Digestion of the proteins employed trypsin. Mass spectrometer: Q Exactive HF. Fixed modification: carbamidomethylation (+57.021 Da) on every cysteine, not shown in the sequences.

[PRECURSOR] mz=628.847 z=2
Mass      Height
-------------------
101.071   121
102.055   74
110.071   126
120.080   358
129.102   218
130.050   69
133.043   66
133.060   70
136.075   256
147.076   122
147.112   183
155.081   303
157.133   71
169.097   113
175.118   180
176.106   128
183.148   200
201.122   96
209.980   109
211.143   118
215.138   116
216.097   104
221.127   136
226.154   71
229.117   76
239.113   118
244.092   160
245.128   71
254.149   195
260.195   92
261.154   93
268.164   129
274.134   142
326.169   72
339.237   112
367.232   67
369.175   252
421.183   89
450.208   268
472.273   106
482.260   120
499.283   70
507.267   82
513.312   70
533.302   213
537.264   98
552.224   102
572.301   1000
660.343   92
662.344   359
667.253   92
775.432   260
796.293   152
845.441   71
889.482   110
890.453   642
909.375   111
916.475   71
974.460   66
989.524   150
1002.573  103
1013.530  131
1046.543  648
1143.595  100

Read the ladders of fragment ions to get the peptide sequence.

With a charge of 2+, the precursor at m/z 628.847 amounts to 1255.679 Da as a neutral molecule.

y series (read from the C-terminus; start 19.018, water plus a proton):
y1 175.118: +156.100 = R
y ion 533.302: +358.184 = a gap (residues unknown)
y ion 662.344: +129.042 = E
y ion 775.432: +113.088 = L/I
y ion 890.453: +115.021 = D
y ion 989.524: +99.071 = V
y ion 1046.543: +57.019 = G
y ion 1143.595: +97.052 = P
Remaining mass between the last y ion and MH+: 113.09 = L/I

Reading the b ions from the N-terminus, with a proton (1.007) as the start:
b2 211.143: +210.136 = a mass that would fit L/I + P
b3 268.164: +57.021 = G
b4 367.232: +99.068 = V
b5 482.260: +115.028 = D

Sequence with mass gaps: LPGVDLE<358.184>R. L stands for leucine or isoleucine, which have the same mass.

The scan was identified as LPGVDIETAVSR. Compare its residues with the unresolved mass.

- TAVS: calculated 358.185, observed 358.184
Its calculated mass is 1255.677 Da, and the precursor gives 1255.679.

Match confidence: near certain
Peak annotations:
m/z 572.301: y11^2
m/z 1046.543: y10
m/z 890.453: y8
m/z 662.344: y6
m/z 155.081: int(PG)
m/z 775.432: y7
m/z 369.175: int(PGVD)
m/z 533.302: y5
m/z 183.148: a2
m/z 254.149: int(PGV)
m/z 175.118: y1
m/z 989.524: y9
m/z 268.164: b3
m/z 482.260: b5
m/z 211.143: b2
m/z 339.237: a4
m/z 1143.595: y11
m/z 201.122: int(DI-CO)
m/z 229.117: int(DI)
m/z 102.055: imm. E
m/z 367.232: b4